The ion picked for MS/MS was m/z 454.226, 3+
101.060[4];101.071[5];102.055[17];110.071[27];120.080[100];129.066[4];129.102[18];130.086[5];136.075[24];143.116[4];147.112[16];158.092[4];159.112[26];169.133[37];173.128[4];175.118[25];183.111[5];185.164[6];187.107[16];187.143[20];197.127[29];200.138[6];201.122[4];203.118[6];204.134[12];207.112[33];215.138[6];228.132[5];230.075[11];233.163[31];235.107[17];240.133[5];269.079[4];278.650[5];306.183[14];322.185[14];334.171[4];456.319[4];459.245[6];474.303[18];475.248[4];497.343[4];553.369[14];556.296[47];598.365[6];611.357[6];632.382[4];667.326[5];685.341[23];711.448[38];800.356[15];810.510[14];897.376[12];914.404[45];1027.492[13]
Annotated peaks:
175.118,y1 +R
322.185,y2 +F
459.245,y3 +H
556.296,y4 +P
278.650,y4++
685.341,y5 +E
800.356,y6 +D
914.404,y7 +N
1027.492,y8 +I
187.107,b2 +VS
334.171,b3 +F
158.092,y1-NH3
667.326,y5-H2O
897.376,y7-NH3
159.112,a2
306.183,a3
200.138,int IN-CO
207.112,int SF-CO
228.132,int IN
230.075,int ND
235.107,int SF
102.055,immonium E
110.071,immonium H
120.080,immonium F
Match: VSFINDEPHFR [near certain]
PTMs: none | Theoretical neutral mass: 1359.6571 Da | Cleavages seen: 9 of 10 | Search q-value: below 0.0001 | Source protein: Transaldolase NQM1 (NQM1, P53228) | Taxon: Saccharomyces cerevisiae

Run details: Sample species: Saccharomyces cerevisiae. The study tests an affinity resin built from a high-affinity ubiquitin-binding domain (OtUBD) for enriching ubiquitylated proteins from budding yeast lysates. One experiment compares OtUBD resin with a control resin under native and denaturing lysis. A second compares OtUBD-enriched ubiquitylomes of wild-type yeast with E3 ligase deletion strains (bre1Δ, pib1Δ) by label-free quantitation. Conditions of this sample: material: whole cell lysate, affinity pulldown eluate; medium: YPD; time: mid-exponential phase. Digestion was done with trypsin. The mass spectrometer used for acquisition was Q Exactive.